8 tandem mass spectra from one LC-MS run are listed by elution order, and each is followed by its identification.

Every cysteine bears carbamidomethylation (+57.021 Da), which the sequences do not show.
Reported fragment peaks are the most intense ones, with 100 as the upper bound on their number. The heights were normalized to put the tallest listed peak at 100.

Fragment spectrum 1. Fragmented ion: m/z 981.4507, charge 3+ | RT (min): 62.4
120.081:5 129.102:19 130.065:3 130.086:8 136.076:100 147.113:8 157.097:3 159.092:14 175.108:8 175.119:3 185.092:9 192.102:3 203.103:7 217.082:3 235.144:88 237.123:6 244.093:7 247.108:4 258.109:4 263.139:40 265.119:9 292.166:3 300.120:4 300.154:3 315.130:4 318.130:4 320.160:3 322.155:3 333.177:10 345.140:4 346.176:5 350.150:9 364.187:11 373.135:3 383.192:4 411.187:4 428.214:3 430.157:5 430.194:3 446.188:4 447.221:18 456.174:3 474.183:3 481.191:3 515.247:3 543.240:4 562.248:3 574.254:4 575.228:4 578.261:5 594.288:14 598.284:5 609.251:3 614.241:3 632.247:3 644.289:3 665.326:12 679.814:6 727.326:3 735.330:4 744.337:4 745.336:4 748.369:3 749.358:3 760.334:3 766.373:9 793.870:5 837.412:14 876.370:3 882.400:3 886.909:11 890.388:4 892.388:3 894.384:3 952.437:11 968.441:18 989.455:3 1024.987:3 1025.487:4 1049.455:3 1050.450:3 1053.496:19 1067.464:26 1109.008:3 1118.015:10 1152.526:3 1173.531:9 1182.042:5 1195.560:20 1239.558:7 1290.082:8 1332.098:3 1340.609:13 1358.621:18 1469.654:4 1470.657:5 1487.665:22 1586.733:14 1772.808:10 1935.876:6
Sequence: VYTTDQEGIYWVEYKDDATAFNGEK (99%)
Matched intensity: 92%
Assigned peaks: 120.081: Imm-F; 129.102: y1-H2O+; 130.086: y1-NH3+; 136.076: Imm-Y; 147.113: y1+; 159.092: Imm-W; 175.108: internal TT-CO; 185.092: internal TT-H2O; 203.103: internal TT; 217.082: internal TD; 235.144: a2+; 237.123: internal YT-CO; 244.093: internal DQ; 247.108: internal YT-H2O; 258.109: internal QE; 263.139: b2+; 265.119: internal YT; 292.166: internal YK; 300.120: internal TTD-H2O; 300.154: internal EGI; 315.130: internal QEG; 318.130: internal TTD; 320.160: internal TAF; 322.155: internal YW-CO; 333.177: y3+; 345.140: internal TDQ; 346.176: b3-H2O+; 350.150: internal YW; 364.187: b3+; 373.135: internal DQE; 428.214: internal QEGI; 430.157: internal DQEG; 430.194: y4-NH3+; 446.188: internal TTDQ; 447.221: y4+; 474.183: internal TDQE; 481.191: internal YTTD; 562.248: b5-H2O+; 578.261: internal YWVE; 594.288: y5+; 598.284: y11++; 665.326: y6+; 679.814: y12++; 735.330: y13-H2O++; 744.337: y13++; 748.369: y7-H2O+; 766.373: y7+; 793.870: y14++; 837.412: y8+; 876.370: b8-H2O+; 886.909: y15++; 894.384: b8+; 952.437: y9+; 968.441: y16++; 989.455: b9-H2O+; 1024.987: y17++; 1025.487: y17++ isotope; 1049.455: y10-H2O+; 1050.450: y10-H2O+ isotope; 1053.496: y18++; 1067.464: y10+; 1109.008: y19-H2O++; 1118.015: y19++; 1152.526: b10-H2O+; 1173.531: y20-NH3++; 1182.042: y20++; 1195.560: y11+; 1239.558: y21++; 1290.082: y22++; 1332.098: y23-NH3++; 1340.609: y23++; 1358.621: y12+; 1469.654: y13-H2O+; 1470.657: y13-H2O+ isotope; 1487.665: y13+; 1586.733: y14+; 1772.808: y15+; 1935.876: y16+

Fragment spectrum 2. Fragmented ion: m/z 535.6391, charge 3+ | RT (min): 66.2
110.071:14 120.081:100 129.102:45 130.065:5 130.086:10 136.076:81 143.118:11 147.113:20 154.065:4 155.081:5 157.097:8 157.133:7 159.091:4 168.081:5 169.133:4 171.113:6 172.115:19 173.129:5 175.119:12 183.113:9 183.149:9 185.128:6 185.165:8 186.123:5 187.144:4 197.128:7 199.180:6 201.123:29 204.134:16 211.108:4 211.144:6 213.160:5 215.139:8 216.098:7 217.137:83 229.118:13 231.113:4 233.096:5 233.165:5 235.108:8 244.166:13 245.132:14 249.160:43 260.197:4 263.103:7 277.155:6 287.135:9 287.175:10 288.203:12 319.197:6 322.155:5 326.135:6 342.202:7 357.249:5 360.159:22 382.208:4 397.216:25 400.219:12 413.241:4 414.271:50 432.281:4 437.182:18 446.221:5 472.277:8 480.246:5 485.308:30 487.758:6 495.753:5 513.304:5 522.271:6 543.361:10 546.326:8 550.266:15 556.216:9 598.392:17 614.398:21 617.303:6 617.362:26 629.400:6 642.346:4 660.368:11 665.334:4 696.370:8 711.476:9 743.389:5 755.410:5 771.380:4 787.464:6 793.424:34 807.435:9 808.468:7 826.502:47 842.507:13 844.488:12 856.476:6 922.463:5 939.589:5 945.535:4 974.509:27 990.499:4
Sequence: ISQALFTGGIANLTAK (99%)
Matched intensity: 31%
Assigned peaks: 120.081: Imm-F; 129.102: y1-H2O+; 130.086: y1-NH3+; 147.113: y1+; 173.129: a2+; 183.113: b2-H2O+; 201.123: b2+; 216.098: internal TGG; 287.135: internal SQA; 319.197: y3+; 382.208: b4-H2O+; 400.219: b4+; 414.271: y4-H2O+; 432.281: y4+; 485.308: a5+; 513.304: b5+; 546.326: y5+; 617.362: y6+; 660.368: b6+; 787.464: y8+; 844.488: y9+; 945.535: y10+

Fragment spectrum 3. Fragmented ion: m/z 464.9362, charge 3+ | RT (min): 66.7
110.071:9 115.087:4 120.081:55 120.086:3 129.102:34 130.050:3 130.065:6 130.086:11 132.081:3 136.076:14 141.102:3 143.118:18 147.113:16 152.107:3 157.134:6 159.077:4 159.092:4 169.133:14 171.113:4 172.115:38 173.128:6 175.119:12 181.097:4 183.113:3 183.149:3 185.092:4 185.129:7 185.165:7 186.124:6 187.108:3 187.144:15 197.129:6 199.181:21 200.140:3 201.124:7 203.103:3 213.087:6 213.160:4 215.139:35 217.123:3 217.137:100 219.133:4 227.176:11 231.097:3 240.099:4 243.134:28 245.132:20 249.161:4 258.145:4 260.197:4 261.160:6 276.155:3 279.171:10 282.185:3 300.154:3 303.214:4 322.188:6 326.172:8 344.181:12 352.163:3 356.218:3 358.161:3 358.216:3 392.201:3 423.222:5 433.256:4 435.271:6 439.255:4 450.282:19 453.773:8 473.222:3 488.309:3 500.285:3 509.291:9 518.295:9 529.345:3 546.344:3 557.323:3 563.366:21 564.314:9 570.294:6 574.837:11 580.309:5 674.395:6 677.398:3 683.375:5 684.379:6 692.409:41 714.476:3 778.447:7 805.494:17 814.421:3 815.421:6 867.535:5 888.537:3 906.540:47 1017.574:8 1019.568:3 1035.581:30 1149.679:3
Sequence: MIIETLEIFRK (99%)
Matched intensity: 66%
Assigned peaks: 120.081: Imm-F; 129.102: y1-H2O+; 130.086: y1-NH3+; 147.113: y1+; 187.144: internal TL-CO; 197.129: internal TL-H2O; 199.181: internal II-CO; 203.103: internal ET-CO; 213.087: internal ET-H2O; 215.139: internal TL; 217.137: a2+; 227.176: internal II; 231.097: internal ET; 243.134: internal IE; 245.132: b2+; 261.160: internal IF; 282.185: y4++; 303.214: y2+; 326.172: internal IET-H2O; 344.181: internal IET; 356.218: internal IIE; 358.216: b3+; 433.256: y3-NH3+; 450.282: y3+; 453.773: y7++; 473.222: internal ETLE; 509.291: y8-H2O++; 518.295: y8++; 546.344: y4-NH3+; 563.366: y4+; 570.294: b5-H2O+; 574.837: y9++; 674.395: y5-H2O+; 683.375: b6-H2O+; 692.409: y5+; 805.494: y6+; 888.537: y7-H2O+; 906.540: y7+; 1017.574: y8-H2O+; 1035.581: y8+

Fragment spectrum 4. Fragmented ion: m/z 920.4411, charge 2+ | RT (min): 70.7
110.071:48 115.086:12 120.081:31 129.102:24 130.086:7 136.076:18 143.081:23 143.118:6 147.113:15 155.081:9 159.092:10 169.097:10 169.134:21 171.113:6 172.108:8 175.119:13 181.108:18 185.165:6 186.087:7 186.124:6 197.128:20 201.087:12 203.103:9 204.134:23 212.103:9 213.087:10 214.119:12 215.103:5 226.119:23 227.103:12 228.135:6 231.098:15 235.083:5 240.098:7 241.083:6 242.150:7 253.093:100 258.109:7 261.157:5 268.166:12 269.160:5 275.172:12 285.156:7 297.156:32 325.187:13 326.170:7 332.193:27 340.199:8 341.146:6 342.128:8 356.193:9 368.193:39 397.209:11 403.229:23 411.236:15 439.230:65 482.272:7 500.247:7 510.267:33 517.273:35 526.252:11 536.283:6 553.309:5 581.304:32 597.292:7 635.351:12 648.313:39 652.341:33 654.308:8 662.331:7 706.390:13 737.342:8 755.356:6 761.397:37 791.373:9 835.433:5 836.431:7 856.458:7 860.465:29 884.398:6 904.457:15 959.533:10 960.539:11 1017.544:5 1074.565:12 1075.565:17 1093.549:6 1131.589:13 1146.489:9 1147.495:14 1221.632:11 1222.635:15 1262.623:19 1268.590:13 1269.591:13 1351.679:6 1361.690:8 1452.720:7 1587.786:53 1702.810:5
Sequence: HDPEVMNIIEMELNR (99%)
Matched intensity: 20%
Assigned peaks: 110.071: Imm-H; 175.119: y1+; 235.083: b2-H2O+; 253.093: b2+; 662.331: y5+; 791.373: y6+; 904.457: y7+; 1017.544: y8+; 1131.589: y9+; 1262.623: y10+; 1361.690: y11+; 1587.786: y13+; 1702.810: y14+

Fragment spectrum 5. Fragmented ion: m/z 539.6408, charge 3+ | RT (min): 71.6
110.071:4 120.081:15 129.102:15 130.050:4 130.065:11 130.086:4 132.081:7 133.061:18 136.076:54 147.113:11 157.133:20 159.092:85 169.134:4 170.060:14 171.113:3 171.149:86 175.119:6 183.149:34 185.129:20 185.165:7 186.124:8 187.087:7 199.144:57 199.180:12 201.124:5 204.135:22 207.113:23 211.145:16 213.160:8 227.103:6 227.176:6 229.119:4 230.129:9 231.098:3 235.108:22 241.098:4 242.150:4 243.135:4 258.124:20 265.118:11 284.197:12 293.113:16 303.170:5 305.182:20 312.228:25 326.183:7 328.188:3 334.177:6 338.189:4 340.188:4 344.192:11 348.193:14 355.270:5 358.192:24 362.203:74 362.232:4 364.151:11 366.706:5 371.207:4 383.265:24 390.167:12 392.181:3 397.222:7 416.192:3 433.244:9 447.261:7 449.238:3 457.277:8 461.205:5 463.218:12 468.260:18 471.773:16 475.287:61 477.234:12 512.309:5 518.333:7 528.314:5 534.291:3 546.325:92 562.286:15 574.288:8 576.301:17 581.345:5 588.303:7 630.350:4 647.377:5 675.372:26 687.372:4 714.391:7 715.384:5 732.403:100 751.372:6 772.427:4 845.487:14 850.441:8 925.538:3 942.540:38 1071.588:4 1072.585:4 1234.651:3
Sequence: VVIAYEPIWAIGTGK (99%)
Matched intensity: 82%
Assigned peaks: 129.102: y1-H2O+; 130.086: y1-NH3+; 136.076: Imm-Y; 147.113: y1+; 157.133: internal IA-CO; 159.092: Imm-W; 171.113: internal IG; 171.149: a2+; 183.149: internal PI-CO; 185.129: internal IA; 185.165: internal VI-CO; 186.124: y2-H2O+; 199.144: b2+; 204.135: y2+; 207.113: internal AY-CO; 211.145: internal PI; 213.160: internal VI; 227.103: internal EP; 230.129: internal WA-CO; 235.108: internal AY; 242.150: internal AIG; 258.124: internal WA; 265.118: internal YE-CO; 284.197: internal VIA; 293.113: internal YE; 305.182: y3+; 312.228: b3+; 340.188: internal EPI; 344.192: y4-H2O+; 348.193: internal IAY; 355.270: a4+; 358.192: y7-NH3++; 362.203: y4+; 364.151: internal AYE; 366.706: y7++; 371.207: internal IWA; 383.265: b4+; 390.167: internal YEP; 397.222: internal PIW; 447.261: internal VIAY; 457.277: y5-H2O+; 461.205: internal AYEP; 468.260: internal PIWA; 471.773: y9++; 475.287: y5+; 477.234: internal IAYE; 518.333: a5+; 528.314: b5-H2O+; 546.325: b5+; 581.345: internal PIWAI; 647.377: a6+; 675.372: b6+; 714.391: y7-H2O+; 715.384: y7-NH3+; 732.403: y7+; 772.427: b7+; 845.487: y8+; 942.540: y9+; 1071.588: b9+; 1072.585: b9+ isotope; 1234.651: y11+

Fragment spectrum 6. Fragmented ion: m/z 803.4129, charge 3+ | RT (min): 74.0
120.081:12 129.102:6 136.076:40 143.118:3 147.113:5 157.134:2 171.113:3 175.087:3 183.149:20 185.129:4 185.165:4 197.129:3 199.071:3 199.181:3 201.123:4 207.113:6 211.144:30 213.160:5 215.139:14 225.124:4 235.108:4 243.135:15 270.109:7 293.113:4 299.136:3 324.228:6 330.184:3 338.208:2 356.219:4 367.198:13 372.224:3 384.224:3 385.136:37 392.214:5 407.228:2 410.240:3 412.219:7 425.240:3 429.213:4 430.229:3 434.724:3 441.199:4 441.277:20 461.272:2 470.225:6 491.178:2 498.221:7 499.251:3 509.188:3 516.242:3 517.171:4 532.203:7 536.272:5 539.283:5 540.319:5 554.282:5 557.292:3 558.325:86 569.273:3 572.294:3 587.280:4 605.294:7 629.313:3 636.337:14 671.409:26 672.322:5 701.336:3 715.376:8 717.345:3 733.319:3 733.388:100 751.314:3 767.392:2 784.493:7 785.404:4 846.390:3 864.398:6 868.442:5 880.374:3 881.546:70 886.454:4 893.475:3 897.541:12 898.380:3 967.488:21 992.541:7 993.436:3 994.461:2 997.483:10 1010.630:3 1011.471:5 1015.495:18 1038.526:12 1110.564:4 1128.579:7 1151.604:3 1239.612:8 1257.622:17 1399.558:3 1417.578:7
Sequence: LGGTVEDLTELELAYAPPFSSAK (99%)
Matched intensity: 40%
Assigned peaks: 120.081: Imm-F; 129.102: y1-H2O+; 136.076: Imm-Y; 143.118: a2+; 147.113: y1+; 171.113: b2+; 201.123: y2-NH3+; 338.208: internal LEL-H2O; 356.219: internal LEL; 367.198: y7++; 392.214: y4+; 410.240: b5-H2O+; 429.213: internal YAPP; 516.242: internal PPFSS; 539.283: y5+; 557.292: b6+; 587.280: internal PPFSSA; 636.337: y6+; 672.322: b7+; 715.376: y7-H2O+; 733.388: y7+; 767.392: b8-H2O+; 785.404: b8+; 868.442: b9-H2O+; 886.454: b9+; 967.488: y9+; 997.483: b10-H2O+; 1015.495: b10+; 1038.526: y10+; 1110.564: b11-H2O+; 1128.579: b11+; 1151.604: y11+; 1239.612: b12-H2O+; 1257.622: b12+

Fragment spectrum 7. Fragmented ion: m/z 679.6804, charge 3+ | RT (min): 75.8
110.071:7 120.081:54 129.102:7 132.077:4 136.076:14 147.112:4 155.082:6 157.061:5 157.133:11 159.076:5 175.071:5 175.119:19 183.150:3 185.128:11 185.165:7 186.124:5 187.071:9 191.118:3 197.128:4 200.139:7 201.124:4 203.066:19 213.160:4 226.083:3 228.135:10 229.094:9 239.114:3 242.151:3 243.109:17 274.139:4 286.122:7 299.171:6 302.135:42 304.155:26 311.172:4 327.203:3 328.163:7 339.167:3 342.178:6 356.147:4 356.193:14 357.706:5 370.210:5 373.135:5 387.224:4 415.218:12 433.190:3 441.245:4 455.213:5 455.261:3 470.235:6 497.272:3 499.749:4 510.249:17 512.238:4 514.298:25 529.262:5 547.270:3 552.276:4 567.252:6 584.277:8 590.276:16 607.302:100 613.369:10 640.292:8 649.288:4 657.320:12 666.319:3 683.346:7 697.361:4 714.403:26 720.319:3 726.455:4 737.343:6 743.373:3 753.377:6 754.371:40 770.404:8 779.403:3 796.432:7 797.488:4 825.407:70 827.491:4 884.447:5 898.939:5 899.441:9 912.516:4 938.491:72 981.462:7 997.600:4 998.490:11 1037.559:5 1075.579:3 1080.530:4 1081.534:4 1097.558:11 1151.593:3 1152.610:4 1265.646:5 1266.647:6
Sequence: DAADLYALEYDALVPLER (90%)
Matched intensity: 11%
Assigned peaks: 136.076: Imm-Y; 159.076: a2+; 175.119: y1+; 187.071: b2+; 373.135: b4+; 497.272: y4-NH3+; 514.298: y4+; 613.369: y5+; 649.288: b6+; 720.319: b7+; 726.455: y6+; 797.488: y7+; 912.516: y8+; 1075.579: y9+
Probable second peptide in the scan: SDVINQINNVLAFPGMFR (3+), giving 203.066: b2+; 302.135: b3+; 415.218: b4+; 510.249: y4+; 529.262: b5+; 607.302: y5+; 657.320: b6+; 754.371: y6+; 770.404: b7+; 825.407: y7+; 884.447: b8+; 938.491: y8+; 998.490: b9+; 1037.559: y9+; 1097.558: b10+; 1265.646: y11+

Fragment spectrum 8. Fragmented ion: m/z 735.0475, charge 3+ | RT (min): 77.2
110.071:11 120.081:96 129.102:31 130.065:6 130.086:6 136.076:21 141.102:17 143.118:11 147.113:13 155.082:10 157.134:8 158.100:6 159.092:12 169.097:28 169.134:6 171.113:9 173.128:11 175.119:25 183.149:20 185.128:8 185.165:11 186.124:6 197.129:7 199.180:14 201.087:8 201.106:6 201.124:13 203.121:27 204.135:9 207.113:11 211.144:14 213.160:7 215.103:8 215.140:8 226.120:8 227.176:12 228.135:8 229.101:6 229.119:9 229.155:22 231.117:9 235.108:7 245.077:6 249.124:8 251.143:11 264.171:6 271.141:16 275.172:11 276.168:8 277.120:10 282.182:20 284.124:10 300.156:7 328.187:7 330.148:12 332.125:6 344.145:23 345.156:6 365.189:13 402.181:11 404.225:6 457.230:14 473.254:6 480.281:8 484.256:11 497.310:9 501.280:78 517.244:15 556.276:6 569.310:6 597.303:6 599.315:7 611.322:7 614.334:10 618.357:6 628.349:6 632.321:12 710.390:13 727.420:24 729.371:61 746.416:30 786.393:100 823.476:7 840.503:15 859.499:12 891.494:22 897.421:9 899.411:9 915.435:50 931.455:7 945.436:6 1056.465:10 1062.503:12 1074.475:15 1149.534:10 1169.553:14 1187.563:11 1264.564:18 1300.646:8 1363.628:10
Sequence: MVNGVLLIVDSFEGPMPQTR (99%)
Matched intensity: 55%
Assigned peaks: 120.081: Imm-F; 155.082: internal GP; 175.119: y1+; 185.165: internal VL-CO; 199.180: internal LL-CO; 201.106: internal PM-CO; 203.121: a2+; 207.113: internal SF-CO; 213.160: internal VL; 215.103: internal VD; 226.120: internal PQ; 227.176: internal LL; 229.101: internal PM; 231.117: b2+; 235.108: internal SF; 249.124: internal FE-CO; 251.143: y4++; 271.141: internal VNG; 276.168: y2+; 277.120: internal FE; 284.124: internal EGP; 328.187: internal IVD; 345.156: b3+; 365.189: y6++; 402.181: b4+; 404.225: y3+; 484.256: y4-NH3+; 501.280: y4+; 597.303: b6-NH3+; 614.334: b6+; 632.321: y5+; 710.390: b7-NH3+; 727.420: b7+; 729.371: y6+; 786.393: y7+; 823.476: b8-NH3+; 840.503: b8+; 897.421: y8-H2O+; 915.435: y8+; 1062.503: y9+; 1149.534: y10+; 1264.564: y11+; 1363.628: y12+

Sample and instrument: Proteolytic enzyme: trypsin. Acquisition details: instrument Orbitrap Exploris 480, fragmentation HCD.